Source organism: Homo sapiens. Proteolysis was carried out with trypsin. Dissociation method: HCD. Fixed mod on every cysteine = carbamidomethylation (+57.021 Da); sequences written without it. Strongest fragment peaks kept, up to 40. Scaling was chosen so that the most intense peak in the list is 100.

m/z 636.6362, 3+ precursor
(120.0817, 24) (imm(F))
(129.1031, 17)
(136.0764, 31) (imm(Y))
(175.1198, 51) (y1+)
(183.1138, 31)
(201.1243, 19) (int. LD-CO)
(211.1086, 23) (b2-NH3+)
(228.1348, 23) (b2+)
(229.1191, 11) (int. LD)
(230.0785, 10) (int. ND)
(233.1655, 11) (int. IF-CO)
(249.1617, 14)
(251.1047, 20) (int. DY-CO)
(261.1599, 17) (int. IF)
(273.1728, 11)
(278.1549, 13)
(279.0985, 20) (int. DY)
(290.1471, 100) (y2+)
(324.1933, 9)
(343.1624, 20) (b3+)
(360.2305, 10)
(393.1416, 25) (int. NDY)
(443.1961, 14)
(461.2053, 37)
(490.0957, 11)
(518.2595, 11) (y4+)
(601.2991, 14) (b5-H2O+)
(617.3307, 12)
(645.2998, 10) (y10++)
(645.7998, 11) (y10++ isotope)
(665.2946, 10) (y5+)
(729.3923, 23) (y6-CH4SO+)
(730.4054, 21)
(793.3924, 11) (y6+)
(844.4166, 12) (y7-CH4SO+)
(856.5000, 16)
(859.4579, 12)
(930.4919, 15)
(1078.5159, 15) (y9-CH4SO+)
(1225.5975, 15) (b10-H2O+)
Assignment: LNDYIFSFDKM[+15.9949]LDDR
Match confidence: near certain
Chemical formula: C85H126N20O28S
Precursor error: +5.1 ppm
Backbone bonds with an ion: 8 of 14
Protein: Arginine--tRNA ligase, cytoplasmic (RARS1, P54136)
Position in protein: 513-527
Neutral mass: 1906.887 Da
Order taken from the database: L1-N2, Y4-I5, F6-D9, L12-D13